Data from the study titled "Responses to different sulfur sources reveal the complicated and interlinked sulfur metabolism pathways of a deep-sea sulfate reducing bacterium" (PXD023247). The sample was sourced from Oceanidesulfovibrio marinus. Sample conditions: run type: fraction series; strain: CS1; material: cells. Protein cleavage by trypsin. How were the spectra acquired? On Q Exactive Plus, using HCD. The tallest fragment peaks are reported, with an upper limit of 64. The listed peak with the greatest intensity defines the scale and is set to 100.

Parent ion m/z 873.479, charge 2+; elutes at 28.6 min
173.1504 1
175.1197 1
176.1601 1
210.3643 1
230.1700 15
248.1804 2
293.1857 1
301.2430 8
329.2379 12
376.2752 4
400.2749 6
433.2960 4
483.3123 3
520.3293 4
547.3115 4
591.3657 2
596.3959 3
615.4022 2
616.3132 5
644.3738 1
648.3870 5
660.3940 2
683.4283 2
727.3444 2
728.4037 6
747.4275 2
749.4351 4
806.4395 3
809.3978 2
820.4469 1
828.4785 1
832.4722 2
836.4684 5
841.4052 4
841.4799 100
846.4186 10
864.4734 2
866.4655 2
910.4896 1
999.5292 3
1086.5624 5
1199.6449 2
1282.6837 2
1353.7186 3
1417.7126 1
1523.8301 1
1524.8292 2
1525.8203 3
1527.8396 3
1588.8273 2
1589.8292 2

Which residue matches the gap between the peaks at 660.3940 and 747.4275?
The peaks are 87.0335 apart, matching serine (S) with residue mass 87.0320.

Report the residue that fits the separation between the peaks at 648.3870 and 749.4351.
Taking the difference yields 101.0481, in agreement with threonine (T), residue mass 101.0477.

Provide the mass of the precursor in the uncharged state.
1744.943 Da; that is (m/z − 1.00728) times 2.

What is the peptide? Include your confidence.
(+229.16)-VAM(+15.99)LSYSTGASGK(+229.16) (confidence 99%)

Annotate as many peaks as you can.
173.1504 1 unassigned
175.1197 1 unassigned
176.1601 1 unassigned
210.3643 1 unassigned
230.1700 15 tag ion
248.1804 2 unassigned
293.1857 1 unassigned
301.2430 8 a1
329.2379 12 b1
376.2752 4 y1
400.2749 6 b2
433.2960 4 y2
483.3123 3 b3-64
520.3293 4 y3
547.3115 4 b3
591.3657 2 y4
596.3959 3 b4-64
615.4022 2 unassigned
616.3132 5 unassigned
644.3738 1 unassigned
648.3870 5 y5
660.3940 2 b4
683.4283 2 b5-64
727.3444 2 unassigned
728.4037 6 unassigned
747.4275 2 b5
749.4351 4 y6
806.4395 3 unassigned
809.3978 2 unassigned
820.4469 1 unassigned
828.4785 1 unassigned
832.4722 2 unassigned
836.4684 5 y7
841.4052 4 unassigned
841.4799 100 prec-64^2
846.4186 10 unassigned
864.4734 2 prec-18^2
866.4655 2 unassigned
910.4896 1 b6
999.5292 3 y8
1086.5624 5 y9
1199.6449 2 y10
1282.6837 2 y11-64
1353.7186 3 y12-64
1417.7126 1 y12
1523.8301 1 unassigned
1524.8292 2 unassigned
1525.8203 3 unassigned
1527.8396 3 unassigned
1588.8273 2 unassigned
1589.8292 2 unassigned

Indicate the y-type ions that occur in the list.
y1, y2, y3, y4, y5, y6, y7, y8, y9, y10 and y12.

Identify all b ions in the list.
b1, b2, b3, b4, b5 and b6.

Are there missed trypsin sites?
It has none.